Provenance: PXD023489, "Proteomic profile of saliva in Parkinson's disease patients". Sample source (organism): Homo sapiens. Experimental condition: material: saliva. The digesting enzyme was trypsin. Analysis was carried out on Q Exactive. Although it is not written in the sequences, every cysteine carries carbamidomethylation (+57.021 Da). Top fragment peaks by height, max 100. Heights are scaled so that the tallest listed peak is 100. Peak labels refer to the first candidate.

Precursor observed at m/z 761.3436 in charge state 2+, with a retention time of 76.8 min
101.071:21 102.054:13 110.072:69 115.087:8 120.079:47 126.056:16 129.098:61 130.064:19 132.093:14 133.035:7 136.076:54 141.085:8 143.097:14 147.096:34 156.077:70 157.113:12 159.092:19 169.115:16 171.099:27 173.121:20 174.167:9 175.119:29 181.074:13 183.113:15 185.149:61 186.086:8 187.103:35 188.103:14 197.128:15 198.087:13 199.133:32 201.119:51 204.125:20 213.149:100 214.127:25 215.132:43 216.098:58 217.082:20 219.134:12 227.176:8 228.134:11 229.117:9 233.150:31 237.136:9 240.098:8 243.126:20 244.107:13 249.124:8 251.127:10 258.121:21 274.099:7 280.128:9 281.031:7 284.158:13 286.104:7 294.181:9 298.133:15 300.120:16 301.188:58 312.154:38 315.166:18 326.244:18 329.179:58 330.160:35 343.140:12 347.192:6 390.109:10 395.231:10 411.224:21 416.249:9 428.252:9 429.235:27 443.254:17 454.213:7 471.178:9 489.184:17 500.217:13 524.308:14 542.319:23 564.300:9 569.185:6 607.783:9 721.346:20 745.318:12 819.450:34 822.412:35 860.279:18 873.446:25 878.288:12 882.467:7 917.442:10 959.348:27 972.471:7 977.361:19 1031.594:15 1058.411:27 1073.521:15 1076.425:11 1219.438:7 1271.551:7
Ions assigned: 101.071 -> a1; 102.054 -> E immonium; 188.103 -> a2; 198.087 -> b2-H2O; 216.098 -> b2; 233.150 -> y2; 286.104 -> b3-NH3; 315.166 -> int VNT; 329.179 -> y3-H2O; 330.160 -> y3-NH3; 347.192 -> y3; 390.109 -> int NCD; 428.252 -> y4-H2O; 429.235 -> y4-NH3; 471.178 -> b5-H2O; 489.184 -> b5; 860.279 -> b8-H2O; 878.288 -> b8; 959.348 -> b9-H2O; 977.361 -> b9; 1058.411 -> b10-H2O; 1076.425 -> b10; 1271.551 -> b12-H2O
Peptide: QSSGENCDVVVNTL (0.99)
PTMs: only the fixed ones
Molecular formula: C60H100N18O26S
Theoretical neutral mass: 1520.6777 Da
Error: -3.3 ppm
Protein match: Polymeric immunoglobulin receptor (PIGR, P01833)
Protein positions: 273-286
Organism: Homo sapiens
Neutral mass: 1520.673 Da
Specificity: one end was not made by the enzyme